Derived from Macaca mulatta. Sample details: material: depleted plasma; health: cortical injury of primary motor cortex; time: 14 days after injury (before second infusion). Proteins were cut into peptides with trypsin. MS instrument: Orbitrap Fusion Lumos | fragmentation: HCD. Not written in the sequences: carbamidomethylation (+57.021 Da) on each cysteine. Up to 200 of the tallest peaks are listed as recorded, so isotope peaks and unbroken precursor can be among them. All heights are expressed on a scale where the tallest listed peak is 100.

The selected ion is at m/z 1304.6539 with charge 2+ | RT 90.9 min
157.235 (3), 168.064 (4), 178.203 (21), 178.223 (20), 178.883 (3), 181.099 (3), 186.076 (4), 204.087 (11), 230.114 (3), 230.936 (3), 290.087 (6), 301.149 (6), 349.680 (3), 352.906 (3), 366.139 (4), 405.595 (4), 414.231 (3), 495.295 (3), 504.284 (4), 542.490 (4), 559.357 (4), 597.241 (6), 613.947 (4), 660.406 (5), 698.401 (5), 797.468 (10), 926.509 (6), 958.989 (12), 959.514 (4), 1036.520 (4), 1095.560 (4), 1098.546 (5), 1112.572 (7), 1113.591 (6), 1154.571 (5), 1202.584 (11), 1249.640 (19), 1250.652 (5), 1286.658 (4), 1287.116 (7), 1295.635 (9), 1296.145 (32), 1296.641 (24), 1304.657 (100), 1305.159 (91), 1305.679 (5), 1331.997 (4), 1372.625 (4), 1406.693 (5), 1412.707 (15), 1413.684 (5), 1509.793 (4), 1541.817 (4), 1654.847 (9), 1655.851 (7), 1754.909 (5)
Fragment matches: 559.357 -> y5; 660.406 -> y6 +T; 797.468 -> y7 +H; 926.509 -> y8 +E; 1112.572 -> y9 +W; 1249.640 -> y10 +H; 1412.707 -> y11 +Y; 1654.847 -> y13 +NK; 958.989 -> y15++ +YV; 1154.571 -> y18++ +LYD; 230.114 -> b3 +ATG; 301.149 -> b4 +A; 414.231 -> b5 +L; 1095.560 -> y9-NH3; 1295.635 -> precursor-H2O++; 1296.145 -> precursor-NH3++; 1304.657 -> precursor++; 1250.652 -> y10 isotope; 1296.641 -> precursor-NH3++ isotope; 1305.159 -> precursor++ isotope; 1655.851 -> y13 isotope
Matches:
  ATGALYDYVNKYHWEHTGLTLR (prob. 99%)
PTMs: none | Theoretical neutral mass: 2607.2870 Da | Precursor error: +2.4 ppm | Intensity explained: 66% | Order not fixed by the main ion series: A1-G3, Y6-D7, Y8-V9, N10-K11, G18-R22